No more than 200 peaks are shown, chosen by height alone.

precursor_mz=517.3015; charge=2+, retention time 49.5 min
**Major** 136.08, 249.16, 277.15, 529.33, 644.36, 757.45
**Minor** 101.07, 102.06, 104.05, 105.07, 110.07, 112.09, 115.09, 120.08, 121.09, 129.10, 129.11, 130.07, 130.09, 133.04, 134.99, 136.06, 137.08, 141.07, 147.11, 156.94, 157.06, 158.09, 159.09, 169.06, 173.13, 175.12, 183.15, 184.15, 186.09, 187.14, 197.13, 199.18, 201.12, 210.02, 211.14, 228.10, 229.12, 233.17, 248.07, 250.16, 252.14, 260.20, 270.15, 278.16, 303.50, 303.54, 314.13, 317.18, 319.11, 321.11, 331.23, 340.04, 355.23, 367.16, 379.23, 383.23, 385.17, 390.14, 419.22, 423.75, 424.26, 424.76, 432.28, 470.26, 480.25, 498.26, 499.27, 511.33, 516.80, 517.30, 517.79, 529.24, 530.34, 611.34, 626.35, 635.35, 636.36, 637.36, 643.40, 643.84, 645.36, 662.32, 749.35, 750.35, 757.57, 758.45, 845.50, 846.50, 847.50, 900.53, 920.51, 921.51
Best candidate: LYIDPTALK
Match probability: 0.99
Elemental formula: C49H80N10O14 | Error: +2.8 ppm | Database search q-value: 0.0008 | Observed mass: 1032.588 Da | Residues whose order the peaks leave open: none
Fragment matches:
  249.16 a2
  136.08 imm(Y)
  529.33 y5
  757.45 y7
  277.15 b2
  644.36 y6
  517.30 p++
  920.51 y8
  758.45 y7 M+1
  530.34 y5 M+1
  129.10 y1-H2O
  250.16 a2 M+1
  147.11 y1
  921.51 y8 M+1
  645.36 y6 M+1
  383.23 internal PTAL
  130.09 y1-NH3
  331.23 y3
  270.15 internal PTA
  278.16 b2 M+1
  260.20 y2
  385.17 internal DPTA
  137.08 imm(Y) M+1
  201.12 internal ID-CO
  511.33 y5-H2O
  252.14 internal PTA-H2O
  229.12 internal ID
  432.28 y4
  314.13 internal DPT
  626.35 y6-H2O
  379.23 y7++

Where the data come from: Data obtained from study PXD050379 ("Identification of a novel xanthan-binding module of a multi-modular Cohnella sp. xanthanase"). organism=Cohnella sp. The sample: strain: 56 VKM B-36720; genome: JAZDQE000000000; material: culture supernatant (secretome); extract: in-gel tryptic digest. Enzyme: trypsin. The spectra come from Q Exactive HF, and fragmentation was by HCD.